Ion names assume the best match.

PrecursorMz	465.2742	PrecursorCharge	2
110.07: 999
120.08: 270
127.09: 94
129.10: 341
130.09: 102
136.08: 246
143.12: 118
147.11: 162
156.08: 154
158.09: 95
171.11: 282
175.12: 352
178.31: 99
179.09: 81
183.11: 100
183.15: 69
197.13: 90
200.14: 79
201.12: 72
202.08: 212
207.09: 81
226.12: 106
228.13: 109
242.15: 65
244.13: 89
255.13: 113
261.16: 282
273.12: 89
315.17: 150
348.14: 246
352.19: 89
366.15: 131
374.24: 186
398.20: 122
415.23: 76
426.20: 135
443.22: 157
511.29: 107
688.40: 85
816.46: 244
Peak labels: 129.10: y1-H2O | 171.11: b2 | 261.16: y2 | 816.46: y8 | 374.24: y3 | 147.11: y1 | 443.22: b5 | 315.17: int SNL | 426.20: b5-NH3 | 143.12: a2 | 130.09: y1-NH3 | 273.12: int ASN | 244.13: y2-NH3 | 688.40: y6 | 415.23: a5 | 242.15: b3
Candidate sequences:
1. IGASNLLNK (confidence 0.99)
Formula: C40H72N12O13; Monoisotopic mass: 928.5342 Da; Mass error: -0.4 ppm; Backbone bonds with an ion: 7 of 8; From protein: Uncharacterized protein (O3P69_015884, A0AAW0T7W8); Residues: 70-78; Neutral mass: 928.534 Da; Stretches of unproven order: S4-N5

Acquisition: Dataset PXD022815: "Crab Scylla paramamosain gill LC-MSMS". The origin of the sample is Scylla paramamosain. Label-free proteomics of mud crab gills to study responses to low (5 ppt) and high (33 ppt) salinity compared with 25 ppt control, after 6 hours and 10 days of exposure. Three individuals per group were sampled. Proteins were cut into peptides with trypsin. Acquisition: HCD on Orbitrap Fusion Lumos.